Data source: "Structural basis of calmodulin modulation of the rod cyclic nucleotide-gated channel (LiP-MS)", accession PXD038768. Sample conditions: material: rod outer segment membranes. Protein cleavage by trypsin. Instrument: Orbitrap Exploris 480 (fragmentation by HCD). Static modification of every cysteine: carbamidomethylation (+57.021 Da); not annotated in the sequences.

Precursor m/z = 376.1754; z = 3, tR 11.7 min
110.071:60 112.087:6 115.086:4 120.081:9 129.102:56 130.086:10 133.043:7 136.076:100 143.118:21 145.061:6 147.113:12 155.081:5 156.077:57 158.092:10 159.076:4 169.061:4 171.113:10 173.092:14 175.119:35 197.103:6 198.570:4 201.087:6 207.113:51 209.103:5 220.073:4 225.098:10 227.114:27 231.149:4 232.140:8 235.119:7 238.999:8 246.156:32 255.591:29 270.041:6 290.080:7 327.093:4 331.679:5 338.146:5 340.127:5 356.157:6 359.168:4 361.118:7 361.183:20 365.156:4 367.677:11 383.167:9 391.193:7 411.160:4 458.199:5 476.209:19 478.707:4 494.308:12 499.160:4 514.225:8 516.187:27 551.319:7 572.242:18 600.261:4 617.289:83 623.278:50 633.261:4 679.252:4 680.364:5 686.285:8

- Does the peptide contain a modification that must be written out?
  No modification to report.

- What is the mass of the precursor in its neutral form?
  Evaluating 3 × (m/z − 1.00728) gives 1125.504 Da.

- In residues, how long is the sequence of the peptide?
  Length: 10 residues.

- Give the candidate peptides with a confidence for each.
  VADSHPESER
Confidence: 98%
Runners-up: none

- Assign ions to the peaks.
  m/z 110.071: immonium H
m/z 112.087: immonium R-17
m/z 143.118: a2
m/z 158.092: y1-17
m/z 171.113: b2
m/z 175.119: y1
m/z 340.127: internal DSH
m/z 391.193: y3
m/z 411.160: internal ADSH
m/z 478.707: y8^2
m/z 514.225: y9^2
m/z 600.261: y5-17
m/z 617.289: y5